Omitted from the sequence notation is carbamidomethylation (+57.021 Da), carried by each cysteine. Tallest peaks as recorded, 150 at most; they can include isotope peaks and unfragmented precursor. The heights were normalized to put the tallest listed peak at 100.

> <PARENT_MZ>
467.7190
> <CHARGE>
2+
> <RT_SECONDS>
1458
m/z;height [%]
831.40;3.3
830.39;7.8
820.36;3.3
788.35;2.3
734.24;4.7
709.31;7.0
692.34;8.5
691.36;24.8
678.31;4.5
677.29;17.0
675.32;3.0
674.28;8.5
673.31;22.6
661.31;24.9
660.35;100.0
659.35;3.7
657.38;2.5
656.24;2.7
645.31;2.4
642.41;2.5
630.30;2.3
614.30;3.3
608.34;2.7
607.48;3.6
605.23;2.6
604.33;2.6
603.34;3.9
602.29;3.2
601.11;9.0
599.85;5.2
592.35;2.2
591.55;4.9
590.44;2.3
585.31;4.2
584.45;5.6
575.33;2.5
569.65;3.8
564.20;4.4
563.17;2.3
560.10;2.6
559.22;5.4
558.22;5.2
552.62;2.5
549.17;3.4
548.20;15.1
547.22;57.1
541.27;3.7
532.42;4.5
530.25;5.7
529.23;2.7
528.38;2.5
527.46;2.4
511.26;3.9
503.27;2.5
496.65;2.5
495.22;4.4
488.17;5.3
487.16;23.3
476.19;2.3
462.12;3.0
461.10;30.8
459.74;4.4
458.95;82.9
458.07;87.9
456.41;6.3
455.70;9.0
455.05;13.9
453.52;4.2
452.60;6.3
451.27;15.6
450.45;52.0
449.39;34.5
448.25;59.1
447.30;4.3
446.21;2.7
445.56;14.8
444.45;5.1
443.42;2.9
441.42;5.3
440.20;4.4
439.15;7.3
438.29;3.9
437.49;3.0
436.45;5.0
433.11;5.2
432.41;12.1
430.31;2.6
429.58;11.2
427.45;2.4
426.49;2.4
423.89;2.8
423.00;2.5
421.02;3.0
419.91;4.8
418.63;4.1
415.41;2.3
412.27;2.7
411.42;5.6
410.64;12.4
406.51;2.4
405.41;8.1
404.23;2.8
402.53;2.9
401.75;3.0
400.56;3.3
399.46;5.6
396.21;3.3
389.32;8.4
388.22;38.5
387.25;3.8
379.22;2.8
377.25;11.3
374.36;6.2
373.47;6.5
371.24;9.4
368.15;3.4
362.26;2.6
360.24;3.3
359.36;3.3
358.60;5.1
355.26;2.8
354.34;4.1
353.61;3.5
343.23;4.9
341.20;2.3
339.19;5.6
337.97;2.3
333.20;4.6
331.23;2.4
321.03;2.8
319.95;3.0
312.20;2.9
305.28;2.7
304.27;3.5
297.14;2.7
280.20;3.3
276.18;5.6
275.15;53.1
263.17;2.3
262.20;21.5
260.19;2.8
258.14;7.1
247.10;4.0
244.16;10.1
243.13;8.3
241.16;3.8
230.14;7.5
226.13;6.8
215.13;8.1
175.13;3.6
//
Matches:
1. NCLVADDK, probability 99%
Mods: only the fixed ones | Calculated mass: 933.4226 Da | Intensity explained: 36% | Neutral mass: 933.423 Da | Residues whose order the peaks leave open: N1-C2
Peaks accounted for: y2-H2O (244.16); a2 (247.10); b2-NH3 (258.14); y2 (262.20); b2 (275.15); b3-NH3 (371.24); y3 (377.25); b3 (388.22); b3 M+1 (389.32); y4 (448.25); b4 (487.16); b4 M+1 (488.17); b5-NH3 (541.27); y5 (547.22); y5 M+1 (548.20); y6-H2O (642.41); y6 (660.35); y6 M+1 (661.31); b6 (673.31); b6 M+1 (674.28); b7 (788.35)

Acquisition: Derived from Magallana gigas. Experimental condition: material: gill mitochondria; extract: phosphoprotein-enriched mitochondrial proteins. Proteolysis: trypsin. Peptides were fragmented with CID. Fragment tolerance: 0.5 m/z.